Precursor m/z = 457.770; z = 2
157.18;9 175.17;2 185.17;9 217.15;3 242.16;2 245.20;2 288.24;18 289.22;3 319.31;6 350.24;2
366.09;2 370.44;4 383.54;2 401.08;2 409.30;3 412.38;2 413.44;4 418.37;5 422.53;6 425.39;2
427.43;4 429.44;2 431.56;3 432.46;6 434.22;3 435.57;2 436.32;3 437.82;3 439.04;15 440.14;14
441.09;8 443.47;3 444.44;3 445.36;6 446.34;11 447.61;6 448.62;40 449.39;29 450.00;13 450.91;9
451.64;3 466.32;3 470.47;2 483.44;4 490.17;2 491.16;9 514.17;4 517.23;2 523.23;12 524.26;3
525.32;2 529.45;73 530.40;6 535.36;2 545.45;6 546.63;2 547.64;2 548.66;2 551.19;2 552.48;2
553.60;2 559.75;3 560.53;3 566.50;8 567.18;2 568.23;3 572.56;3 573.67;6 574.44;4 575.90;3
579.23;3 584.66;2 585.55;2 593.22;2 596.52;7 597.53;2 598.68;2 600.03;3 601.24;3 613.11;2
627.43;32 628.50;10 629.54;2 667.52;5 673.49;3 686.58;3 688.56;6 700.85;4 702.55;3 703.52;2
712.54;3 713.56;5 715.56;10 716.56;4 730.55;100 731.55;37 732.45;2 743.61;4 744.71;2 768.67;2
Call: AIGQILGDK
Probability correct: 0.98
Other possibilities: none found
Modified residues: none
Chemical formula: C40H71N11O13
Monoisotopic mass: 913.5233 Da
Intensity explained: 33%
Backbone bonds with an ion: 6 of 8
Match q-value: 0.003
Observed mass: 913.525 Da
Residues whose order the peaks leave open: A1-I2, G7-D8
Matched peaks:
* 157.18 = a2
* 185.17 = b2
* 242.16 = b3
* 319.31 = y3
* 370.44 = b4
* 448.62 = prec-H2O²⁺
* 483.44 = b5
* 545.45 = y5
* 546.63 = y5 13C
* 596.52 = b6
* 597.53 = b6 13C
* 673.49 = y6
* 712.54 = y7-H2O
* 730.55 = y7
* 731.55 = y7 13C
* 768.67 = b8

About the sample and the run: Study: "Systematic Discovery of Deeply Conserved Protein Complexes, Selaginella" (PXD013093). The specimen is from Selaginella moellendorffii. The proteins underwent trypsin digestion. MS/MS acquired on Orbitrap Fusion Lumos. Fragment masses are of low resolution, good to about 0.5 m/z.